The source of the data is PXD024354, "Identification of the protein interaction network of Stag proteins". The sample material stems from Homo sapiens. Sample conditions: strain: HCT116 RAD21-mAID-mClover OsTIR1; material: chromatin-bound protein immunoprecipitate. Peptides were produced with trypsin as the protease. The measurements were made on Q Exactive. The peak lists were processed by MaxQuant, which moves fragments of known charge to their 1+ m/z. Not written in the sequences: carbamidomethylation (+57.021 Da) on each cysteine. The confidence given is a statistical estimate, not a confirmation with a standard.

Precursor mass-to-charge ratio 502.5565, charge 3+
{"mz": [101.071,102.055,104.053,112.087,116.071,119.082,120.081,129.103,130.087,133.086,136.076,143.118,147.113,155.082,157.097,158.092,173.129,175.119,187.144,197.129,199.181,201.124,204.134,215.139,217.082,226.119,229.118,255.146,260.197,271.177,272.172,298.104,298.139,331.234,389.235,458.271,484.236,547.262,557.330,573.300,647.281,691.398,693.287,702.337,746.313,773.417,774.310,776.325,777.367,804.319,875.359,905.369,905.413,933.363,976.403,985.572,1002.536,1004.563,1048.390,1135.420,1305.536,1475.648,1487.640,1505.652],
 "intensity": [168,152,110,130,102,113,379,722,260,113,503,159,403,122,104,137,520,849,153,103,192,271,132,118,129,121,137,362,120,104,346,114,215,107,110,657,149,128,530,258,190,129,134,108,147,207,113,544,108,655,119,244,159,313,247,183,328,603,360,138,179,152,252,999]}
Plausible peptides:
- SLGPPQGEEDSVPR with a calcium ion in place of two protons (+37.947 Da); the site is not settled (high)
Neutral mass: 1504.648 Da
Fragment assignments: 175.119 (y(1)); 272.172 (y(2)); 458.271 (y(4)); 573.300 (y(5)); 702.337 (y(6)); 1305.536 (y(12)); 201.124 (b(2)); 804.319 (b(8)); 933.363 (b(9)); 1048.390 (b(10)); 1135.420 (b(11)); 158.092 (y(1)-NH3); 255.146 (y(2)-NH3); 173.129 (a(2)); 776.325 (a(8)); 905.369 (a(9)); 1505.652 (precursor); 101.071 (immonium Q); 102.055 (immonium E); 112.087 (immonium R-NH3)